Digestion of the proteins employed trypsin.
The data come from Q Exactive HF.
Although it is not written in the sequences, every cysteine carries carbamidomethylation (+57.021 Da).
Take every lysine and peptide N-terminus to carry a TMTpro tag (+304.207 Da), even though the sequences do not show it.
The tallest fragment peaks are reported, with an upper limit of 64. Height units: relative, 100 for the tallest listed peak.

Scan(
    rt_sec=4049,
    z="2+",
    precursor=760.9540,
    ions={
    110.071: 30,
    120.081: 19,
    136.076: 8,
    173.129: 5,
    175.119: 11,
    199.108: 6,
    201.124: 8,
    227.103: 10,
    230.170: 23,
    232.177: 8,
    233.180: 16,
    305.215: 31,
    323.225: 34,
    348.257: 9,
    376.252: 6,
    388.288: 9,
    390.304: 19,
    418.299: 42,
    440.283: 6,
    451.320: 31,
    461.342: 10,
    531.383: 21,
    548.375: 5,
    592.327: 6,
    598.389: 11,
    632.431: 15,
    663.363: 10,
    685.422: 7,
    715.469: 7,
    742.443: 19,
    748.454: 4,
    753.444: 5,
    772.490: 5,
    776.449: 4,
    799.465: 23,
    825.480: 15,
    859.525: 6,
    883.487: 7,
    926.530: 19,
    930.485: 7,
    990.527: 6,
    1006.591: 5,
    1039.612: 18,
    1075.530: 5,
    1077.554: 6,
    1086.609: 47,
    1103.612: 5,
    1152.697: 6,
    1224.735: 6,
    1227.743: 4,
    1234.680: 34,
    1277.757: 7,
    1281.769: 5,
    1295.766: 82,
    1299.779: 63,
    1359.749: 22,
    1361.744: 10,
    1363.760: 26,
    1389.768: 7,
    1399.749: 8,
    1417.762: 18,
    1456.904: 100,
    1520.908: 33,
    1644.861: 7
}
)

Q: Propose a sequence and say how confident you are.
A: LLTM[+15.9949]GSFK
ID confidence: 99%
Next best: -

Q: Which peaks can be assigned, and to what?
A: 451.320: y1+, 598.389: y2+, 685.422: y3+, 742.443: y4+, 990.527: y6+, 1103.612: y7+, 418.299: b1+, 531.383: b2+, 632.431: b3+, 825.480: y5-CH4SO+, 926.530: y6-CH4SO+, 1039.612: y7-CH4SO+, 715.469: b4-CH4SO+, 772.490: b5-CH4SO+, 859.525: b6-CH4SO+, 1006.591: b7-CH4SO+, 390.304: a1+, 1520.908: prec+, 120.081: Imm-F, 305.215: cleaved tag

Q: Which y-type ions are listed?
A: y1, y2, y3, y4, y6 and y7.

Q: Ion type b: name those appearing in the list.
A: b1, b2 and b3.

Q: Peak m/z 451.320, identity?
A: The annotation at m/z 451.320 is y1+, which stands for the last residue (K), charge 1+.